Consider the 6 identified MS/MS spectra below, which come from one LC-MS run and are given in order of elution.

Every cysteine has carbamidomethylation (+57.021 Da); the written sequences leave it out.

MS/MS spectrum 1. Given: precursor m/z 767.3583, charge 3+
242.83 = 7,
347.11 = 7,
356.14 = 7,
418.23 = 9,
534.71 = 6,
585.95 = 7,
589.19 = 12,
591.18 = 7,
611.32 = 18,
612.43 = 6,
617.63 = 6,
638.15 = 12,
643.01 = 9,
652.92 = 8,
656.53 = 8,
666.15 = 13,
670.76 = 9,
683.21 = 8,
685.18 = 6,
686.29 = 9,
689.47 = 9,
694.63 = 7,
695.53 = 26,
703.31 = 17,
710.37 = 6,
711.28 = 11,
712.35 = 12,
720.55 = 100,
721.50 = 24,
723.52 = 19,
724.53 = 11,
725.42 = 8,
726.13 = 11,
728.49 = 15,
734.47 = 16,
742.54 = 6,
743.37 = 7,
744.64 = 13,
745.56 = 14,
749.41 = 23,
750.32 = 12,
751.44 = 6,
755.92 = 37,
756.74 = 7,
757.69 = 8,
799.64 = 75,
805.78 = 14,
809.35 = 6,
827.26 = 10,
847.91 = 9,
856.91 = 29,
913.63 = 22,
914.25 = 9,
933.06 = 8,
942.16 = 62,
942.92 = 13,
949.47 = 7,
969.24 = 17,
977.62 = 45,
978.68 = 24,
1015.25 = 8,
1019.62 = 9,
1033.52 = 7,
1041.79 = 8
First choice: MSQAGNNGTPQFMSTHPAPGNR [very likely, 90%]
Chemical formula: C94H146N32O32S2 | Neutral mass: 2299.053 Da | Residues the ladder does not order: M1-S2, G8-T9, P10-H16, P17-R22
Annotation: 347.11 = b(3) | 418.23 = b(4) | 589.19 = b(6) | 611.32 = y(6) | 612.43 = y(6) 13C | 685.18 = b(7)-H2O | 686.29 = b(7)-NH3 | 703.31 = b(7) | 720.55 = y(13)++ | 743.37 = b(8)-NH3 | 799.64 = y(15)++ | 913.63 = y(17)++ | 942.16 = y(18)++ | 977.62 = y(19)++ | 1041.79 = y(20)++

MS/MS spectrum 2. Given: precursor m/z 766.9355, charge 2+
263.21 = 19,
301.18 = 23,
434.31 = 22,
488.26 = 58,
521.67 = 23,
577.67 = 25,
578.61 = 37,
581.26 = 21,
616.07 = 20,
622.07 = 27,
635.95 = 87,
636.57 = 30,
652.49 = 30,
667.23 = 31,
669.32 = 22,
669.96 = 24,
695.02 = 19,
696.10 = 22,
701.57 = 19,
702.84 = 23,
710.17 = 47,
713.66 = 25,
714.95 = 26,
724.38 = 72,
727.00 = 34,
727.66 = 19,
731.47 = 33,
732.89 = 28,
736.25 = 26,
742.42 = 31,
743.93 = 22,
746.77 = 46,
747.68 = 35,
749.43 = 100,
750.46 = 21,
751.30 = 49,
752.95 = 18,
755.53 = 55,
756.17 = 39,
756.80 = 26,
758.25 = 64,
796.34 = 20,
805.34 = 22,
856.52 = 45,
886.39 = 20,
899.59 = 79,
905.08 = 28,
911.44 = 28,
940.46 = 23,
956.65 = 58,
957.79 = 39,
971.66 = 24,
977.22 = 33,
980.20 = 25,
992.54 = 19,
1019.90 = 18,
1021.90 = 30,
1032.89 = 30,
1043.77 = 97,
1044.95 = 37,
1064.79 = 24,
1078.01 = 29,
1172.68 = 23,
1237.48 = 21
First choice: YVVQSGPAKDLSLR [very likely, 90%]
Chemical formula: C68H113N19O21 | Neutral mass: 1531.856 Da | Residues the ladder does not order: Y1-V2, V3-Q4, P7-D10, L11-R14
Annotation: 263.21 = b(2) | 488.26 = y(4) | 635.95 = y(12)++ | 731.47 = y(6) or b(7) | 758.25 = precursor-H2O++ | 899.59 = y(8) | 956.65 = y(9) | 957.79 = y(9) 13C | 1043.77 = y(10) | 1044.95 = y(10) 13C

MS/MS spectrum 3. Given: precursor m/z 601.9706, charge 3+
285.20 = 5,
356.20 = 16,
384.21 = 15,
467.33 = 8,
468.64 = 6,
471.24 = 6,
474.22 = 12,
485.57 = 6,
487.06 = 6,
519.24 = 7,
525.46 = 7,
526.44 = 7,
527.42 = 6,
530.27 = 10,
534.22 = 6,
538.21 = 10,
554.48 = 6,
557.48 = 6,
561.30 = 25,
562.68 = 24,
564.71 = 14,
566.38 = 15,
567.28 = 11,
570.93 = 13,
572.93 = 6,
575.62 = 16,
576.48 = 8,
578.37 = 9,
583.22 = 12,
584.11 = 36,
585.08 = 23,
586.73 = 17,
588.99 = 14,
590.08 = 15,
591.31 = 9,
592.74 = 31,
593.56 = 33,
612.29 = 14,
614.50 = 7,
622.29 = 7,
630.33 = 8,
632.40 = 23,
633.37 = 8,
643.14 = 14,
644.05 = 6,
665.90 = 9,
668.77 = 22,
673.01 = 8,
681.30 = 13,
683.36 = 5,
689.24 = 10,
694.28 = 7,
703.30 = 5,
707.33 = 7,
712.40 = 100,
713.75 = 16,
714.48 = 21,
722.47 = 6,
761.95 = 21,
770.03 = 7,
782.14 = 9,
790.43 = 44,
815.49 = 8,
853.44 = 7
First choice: GKVSEQDADELASIDAR [very likely, 90%]
Chemical formula: C73H122N22O31 | Neutral mass: 1802.890 Da | Residues the ladder does not order: K2-V3, S4-E10, D15-R17
Annotation: 285.20 = b(3) | 474.22 = y(4) | 530.27 = b(10)++ | 561.30 = y(5) | 583.22 = y(16)+++ | 586.73 = b(11)++ | 612.29 = b(6)-NH3 | 622.29 = b(12)++ | 632.40 = y(6) | 633.37 = y(6) 13C | 665.90 = b(13)++ | 722.47 = b(14)++

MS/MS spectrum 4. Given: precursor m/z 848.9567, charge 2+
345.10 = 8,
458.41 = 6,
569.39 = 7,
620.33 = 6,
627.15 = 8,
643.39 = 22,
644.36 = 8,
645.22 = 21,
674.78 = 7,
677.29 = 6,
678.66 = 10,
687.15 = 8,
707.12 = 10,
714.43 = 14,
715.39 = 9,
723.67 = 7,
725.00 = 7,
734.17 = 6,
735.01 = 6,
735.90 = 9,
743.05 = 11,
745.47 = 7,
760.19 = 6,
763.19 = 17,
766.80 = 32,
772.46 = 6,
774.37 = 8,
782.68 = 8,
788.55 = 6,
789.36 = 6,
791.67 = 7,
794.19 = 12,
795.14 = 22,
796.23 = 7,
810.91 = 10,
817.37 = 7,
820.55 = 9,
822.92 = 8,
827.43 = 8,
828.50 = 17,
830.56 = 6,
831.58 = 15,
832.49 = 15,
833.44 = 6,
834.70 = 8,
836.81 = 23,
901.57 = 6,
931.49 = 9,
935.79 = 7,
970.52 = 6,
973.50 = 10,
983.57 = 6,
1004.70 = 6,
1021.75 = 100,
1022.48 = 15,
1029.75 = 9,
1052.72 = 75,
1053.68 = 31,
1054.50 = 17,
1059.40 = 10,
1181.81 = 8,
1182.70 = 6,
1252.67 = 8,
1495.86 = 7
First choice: LDSEAEPQLAGQLGIR [near certain, 99%]
Chemical formula: C72H121N21O26 | Neutral mass: 1695.899 Da | Residues the ladder does not order: L1-E4, P7-Q8, G11-Q12, G14-R16
Annotation: 345.10 = y(3) | 458.41 = y(4) | 569.39 = y(5)-NH3 | 643.39 = y(6) | 644.36 = y(6) 13C | 645.22 = b(6) | 714.43 = y(7) | 827.43 = y(8) | 983.57 = b(9) | 1052.72 = y(10) | 1053.68 = y(10) 13C | 1181.81 = y(11) | 1182.70 = y(11) 13C | 1252.67 = y(12)

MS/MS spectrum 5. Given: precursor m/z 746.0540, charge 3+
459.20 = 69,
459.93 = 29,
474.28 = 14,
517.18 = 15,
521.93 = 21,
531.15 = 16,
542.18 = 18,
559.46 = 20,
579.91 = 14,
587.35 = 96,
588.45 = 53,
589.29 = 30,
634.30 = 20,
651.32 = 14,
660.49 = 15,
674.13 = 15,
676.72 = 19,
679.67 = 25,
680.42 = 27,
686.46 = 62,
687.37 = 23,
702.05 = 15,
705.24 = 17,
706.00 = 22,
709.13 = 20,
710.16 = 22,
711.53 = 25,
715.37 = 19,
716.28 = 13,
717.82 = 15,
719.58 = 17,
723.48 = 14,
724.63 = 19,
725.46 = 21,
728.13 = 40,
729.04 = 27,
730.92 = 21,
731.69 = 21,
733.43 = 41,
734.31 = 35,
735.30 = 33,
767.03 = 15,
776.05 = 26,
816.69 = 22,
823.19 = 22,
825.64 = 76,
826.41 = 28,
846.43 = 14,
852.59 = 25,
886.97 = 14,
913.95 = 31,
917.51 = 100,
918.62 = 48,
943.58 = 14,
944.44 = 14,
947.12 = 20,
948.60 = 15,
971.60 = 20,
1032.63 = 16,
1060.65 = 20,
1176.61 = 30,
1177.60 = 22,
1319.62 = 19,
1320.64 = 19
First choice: IYGPGVVCTIGSDPDTAATLTK [very likely, 90%]
Chemical formula: C97H158N24O34S | Neutral mass: 2235.140 Da | Residues the ladder does not order: I1-V6, T9-I10, T16-A17, A18-K22
Annotation: 459.20 = y(9)++ | 559.46 = b(11)++ | 587.35 = b(6) | 660.49 = b(13)++ | 686.46 = b(7) | 687.37 = b(7) 13C | 705.24 = y(7) | 709.13 = b(14)++ | 776.05 = y(15)++ | 825.64 = y(16)++ | 846.43 = b(8) | 852.59 = b(17)++ | 917.51 = y(9) | 918.62 = y(9) 13C | 1032.63 = y(10) | 1060.65 = b(10) | 1176.61 = y(12) | 1177.60 = y(12) 13C | 1319.62 = b(13) | 1320.64 = b(13) 13C

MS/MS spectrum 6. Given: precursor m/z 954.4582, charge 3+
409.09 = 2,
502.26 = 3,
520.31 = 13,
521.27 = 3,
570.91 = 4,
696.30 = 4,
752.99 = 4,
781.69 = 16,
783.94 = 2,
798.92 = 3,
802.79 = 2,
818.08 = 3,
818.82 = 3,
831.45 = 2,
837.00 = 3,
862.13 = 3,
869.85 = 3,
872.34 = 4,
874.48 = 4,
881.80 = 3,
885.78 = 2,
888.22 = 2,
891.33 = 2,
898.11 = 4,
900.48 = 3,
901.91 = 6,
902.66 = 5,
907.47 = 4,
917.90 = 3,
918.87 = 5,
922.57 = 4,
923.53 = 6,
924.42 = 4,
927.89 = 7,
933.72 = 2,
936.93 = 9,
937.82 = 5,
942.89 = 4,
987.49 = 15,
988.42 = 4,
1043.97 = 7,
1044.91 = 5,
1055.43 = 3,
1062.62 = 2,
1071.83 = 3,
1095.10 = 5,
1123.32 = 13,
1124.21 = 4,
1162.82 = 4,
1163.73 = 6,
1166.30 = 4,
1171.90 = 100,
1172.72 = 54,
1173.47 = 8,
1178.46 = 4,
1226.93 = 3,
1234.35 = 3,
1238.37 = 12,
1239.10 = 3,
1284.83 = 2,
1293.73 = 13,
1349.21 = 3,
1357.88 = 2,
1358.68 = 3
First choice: FEDQPGTNPEELIGAAHAGCFSMALAK [very likely, 90%]
Chemical formula: C124H189N33O41S2 | Neutral mass: 2860.353 Da | Residues the ladder does not order: F1-Q4, G6-T7, N8-L12, I13-H17, A18-K27
Annotation: 520.31 = b(4) | 521.27 = b(4) 13C | 752.99 = y(15)++ | 781.69 = y(23)+++ | 872.34 = b(8)-NH3 | 1043.97 = y(20)++ | 1055.43 = y(10) | 1123.32 = y(22)++ | 1171.90 = y(23)++

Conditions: Cells washed in phosphate buffer, sonicated, proteins precipitated with 2D Clean-Up kit, resuspended in urea buffer; label-free LC-MS/MS on Orbitrap Fusion. Cleaved with trypsin. Instrument and fragmentation method: Orbitrap Fusion, CID. The fragment scans are low resolution (about ±0.5 m/z).